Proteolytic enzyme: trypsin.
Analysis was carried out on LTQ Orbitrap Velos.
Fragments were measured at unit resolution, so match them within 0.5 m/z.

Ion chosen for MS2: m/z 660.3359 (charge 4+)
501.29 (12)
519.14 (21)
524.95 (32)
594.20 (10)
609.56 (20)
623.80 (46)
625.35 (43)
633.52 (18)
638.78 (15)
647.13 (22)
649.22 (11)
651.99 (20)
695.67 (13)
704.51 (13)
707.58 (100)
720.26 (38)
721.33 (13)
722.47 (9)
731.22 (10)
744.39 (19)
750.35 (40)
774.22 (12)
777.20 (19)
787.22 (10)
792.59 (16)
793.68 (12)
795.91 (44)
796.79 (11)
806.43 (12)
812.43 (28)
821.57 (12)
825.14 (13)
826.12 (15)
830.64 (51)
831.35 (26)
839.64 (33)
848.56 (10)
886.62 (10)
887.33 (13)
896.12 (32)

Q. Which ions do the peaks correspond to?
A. 720.26 is y(6) | 848.56 is y(7) +K | 524.95 is y(9)++ +SI | 707.58 is y(18)+++ | 519.14 is b(5) | 795.91 is b(14)++ | 839.64 is b(15)++ +S | 896.12 is b(16)++ +I | 501.29 is b(5)-H2O | 721.33 is y(6) M+1

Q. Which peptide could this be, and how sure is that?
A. FGGKELRDEEQTAESIKNQMTVK (99%)

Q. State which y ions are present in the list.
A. y6, y7, y9 and y18.

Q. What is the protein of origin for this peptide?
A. DNA replication licensing factor MCM6 (MCM6, Q14566), residues 310 to 332.

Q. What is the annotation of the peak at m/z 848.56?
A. m/z 848.56 = y(7); the last 7 residues (KNQMTVK), charge 1+.

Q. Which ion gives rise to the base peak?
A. That peak, m/z 707.58, is y(18)+++: the last 18 residues (LRDEEQTAESIKNQMTVK), charge 3+.